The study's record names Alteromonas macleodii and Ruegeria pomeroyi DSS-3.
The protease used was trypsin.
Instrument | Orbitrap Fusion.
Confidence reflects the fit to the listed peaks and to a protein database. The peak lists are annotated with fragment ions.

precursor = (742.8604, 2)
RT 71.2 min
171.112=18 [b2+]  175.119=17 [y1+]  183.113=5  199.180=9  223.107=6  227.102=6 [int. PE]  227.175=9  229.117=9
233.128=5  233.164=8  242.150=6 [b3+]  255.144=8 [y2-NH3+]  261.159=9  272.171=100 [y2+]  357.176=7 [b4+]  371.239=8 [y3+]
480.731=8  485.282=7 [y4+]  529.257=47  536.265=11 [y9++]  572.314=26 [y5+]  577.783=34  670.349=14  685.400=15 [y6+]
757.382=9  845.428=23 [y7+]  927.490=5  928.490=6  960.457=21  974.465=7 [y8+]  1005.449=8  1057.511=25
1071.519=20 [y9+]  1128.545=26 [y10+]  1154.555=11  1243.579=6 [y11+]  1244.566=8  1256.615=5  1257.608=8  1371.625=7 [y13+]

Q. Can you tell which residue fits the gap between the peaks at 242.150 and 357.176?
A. The separation is 115.026, consistent with aspartate (D) at residue mass 115.027.

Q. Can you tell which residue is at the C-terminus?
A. Arginine, i.e. R.

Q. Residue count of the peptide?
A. Its length is 14 residues.

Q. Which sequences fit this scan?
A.
1. IGADGPEC(cam)LSNVPR: 0.99
Likely interfering peptide: IIAEEGLSPPEATR/2 at m/z 741.89, with b2+ 227.175, y6+ 670.349, y7+ 757.382, y9+ 927.490, y12+ 1256.615